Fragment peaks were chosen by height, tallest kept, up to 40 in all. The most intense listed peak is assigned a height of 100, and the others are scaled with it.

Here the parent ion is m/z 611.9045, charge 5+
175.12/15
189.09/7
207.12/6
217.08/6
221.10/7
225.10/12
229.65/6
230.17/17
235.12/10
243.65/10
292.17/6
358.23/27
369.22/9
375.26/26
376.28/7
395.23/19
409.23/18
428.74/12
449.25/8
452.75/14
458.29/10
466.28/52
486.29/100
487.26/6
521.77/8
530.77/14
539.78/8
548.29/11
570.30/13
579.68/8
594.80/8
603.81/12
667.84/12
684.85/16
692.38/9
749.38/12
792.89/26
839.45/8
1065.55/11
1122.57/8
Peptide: [TMT6plex]-QQPPHSSSQQHSETQGPEFSRPPPR
Probability: 99%
Error: +0.1 ppm
From protein: Ubiquinone biosynthesis protein COQ9, mitochondrial (Coq9, Q8K1Z0)
Species: Mus musculus
Measured neutral mass: 3054.486 Da
Order not shown by the fragments: P3-H5, T14-Q15, G16-E18, F19-R21
Fragment assignments:
175.12/15 "y1"
189.09/7 "SE-CO internal"
207.12/6 "PH-CO internal"
217.08/6 "SE internal"
221.10/7 "unknown"
225.10/12 "HS internal"
229.65/6 "unknown"
230.17/17 "whole tag"
235.12/10 "PH internal"
243.65/10 "unknown"
292.17/6 "unknown"
358.23/27 "b1"
369.22/9 "y3"
375.26/26 "unknown"
376.28/7 "unknown"
395.23/19 "unknown"
409.23/18 "b5++"
428.74/12 "y7++"
449.25/8 "y4-NH3"
452.75/14 "b6++"
458.29/10 "a2"
466.28/52 "y4"
486.29/100 "b2"
487.26/6 "b7-H2O++"
521.77/8 "unknown"
530.77/14 "b8-H2O++"
539.78/8 "b8++"
548.29/11 "unknown"
570.30/13 "y10++"
579.68/8 "unknown"
594.80/8 "b9-H2O++"
603.81/12 "b9++"
667.84/12 "b10++"
684.85/16 "y12++"
692.38/9 "y6-NH3"
749.38/12 "y13++"
792.89/26 "y14++"
839.45/8 "y7-NH3"
1065.55/11 "y9-NH3"
1122.57/8 "y10-NH3"

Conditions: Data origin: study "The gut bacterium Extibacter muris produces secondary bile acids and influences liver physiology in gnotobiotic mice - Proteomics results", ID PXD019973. Sampled organism(s): Mus musculus. Experimental condition: material: liver. Digestion of the proteins employed trypsin. Which instrument? Q Exactive HF.